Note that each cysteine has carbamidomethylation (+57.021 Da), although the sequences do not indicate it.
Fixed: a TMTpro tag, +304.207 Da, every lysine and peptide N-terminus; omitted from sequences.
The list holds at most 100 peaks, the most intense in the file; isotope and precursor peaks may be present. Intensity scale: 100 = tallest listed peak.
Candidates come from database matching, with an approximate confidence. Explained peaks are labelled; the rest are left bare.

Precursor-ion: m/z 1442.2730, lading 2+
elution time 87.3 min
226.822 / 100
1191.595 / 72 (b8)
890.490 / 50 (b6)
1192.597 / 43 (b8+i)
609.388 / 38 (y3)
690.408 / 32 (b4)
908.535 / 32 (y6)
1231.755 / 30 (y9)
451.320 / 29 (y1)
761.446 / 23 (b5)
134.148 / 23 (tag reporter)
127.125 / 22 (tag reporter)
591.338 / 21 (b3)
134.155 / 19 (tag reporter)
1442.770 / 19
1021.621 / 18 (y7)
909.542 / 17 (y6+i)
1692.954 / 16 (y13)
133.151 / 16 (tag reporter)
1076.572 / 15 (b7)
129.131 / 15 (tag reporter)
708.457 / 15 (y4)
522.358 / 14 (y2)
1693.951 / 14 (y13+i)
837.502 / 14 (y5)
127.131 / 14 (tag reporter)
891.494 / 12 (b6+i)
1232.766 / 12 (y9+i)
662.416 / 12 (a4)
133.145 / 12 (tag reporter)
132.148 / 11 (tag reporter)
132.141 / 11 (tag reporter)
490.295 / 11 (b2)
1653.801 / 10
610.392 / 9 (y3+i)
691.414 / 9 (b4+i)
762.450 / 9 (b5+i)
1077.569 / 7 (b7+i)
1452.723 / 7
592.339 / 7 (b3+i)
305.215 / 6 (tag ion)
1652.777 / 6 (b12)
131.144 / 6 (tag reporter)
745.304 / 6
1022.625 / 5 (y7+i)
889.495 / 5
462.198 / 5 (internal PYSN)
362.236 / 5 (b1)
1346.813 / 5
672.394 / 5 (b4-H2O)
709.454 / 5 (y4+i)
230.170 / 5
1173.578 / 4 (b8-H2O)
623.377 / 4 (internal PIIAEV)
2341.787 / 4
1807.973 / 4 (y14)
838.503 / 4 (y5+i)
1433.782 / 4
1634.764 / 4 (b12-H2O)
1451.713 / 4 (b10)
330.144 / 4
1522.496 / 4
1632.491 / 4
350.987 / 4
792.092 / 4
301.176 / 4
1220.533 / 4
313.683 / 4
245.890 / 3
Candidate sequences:
#1 GQTVAEWDPYSNPIIAEVSAK: almost certain
Molecular formula: C118[13C]14H205N27[15N]4O40 | Error: +0.1 ppm | Explained intensity: 80% | Backbone bonds with an ion: 17 of 20 | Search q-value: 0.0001 | Species: Bdellovibrio bacteriovorus | Precursor neutral mass: 2882.531 Da

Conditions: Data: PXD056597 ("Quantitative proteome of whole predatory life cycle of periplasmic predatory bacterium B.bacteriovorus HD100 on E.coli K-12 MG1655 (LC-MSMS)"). Sample source (organism): Bdellovibrio bacteriovorus HD100. Experimental condition: strain: HD100 and K-12 MG1655; material: cell pellet; genotype: wild type; medium: Ca/HEPES buffer. The protease used was trypsin. Instrument of acquisition: Orbitrap Fusion Lumos.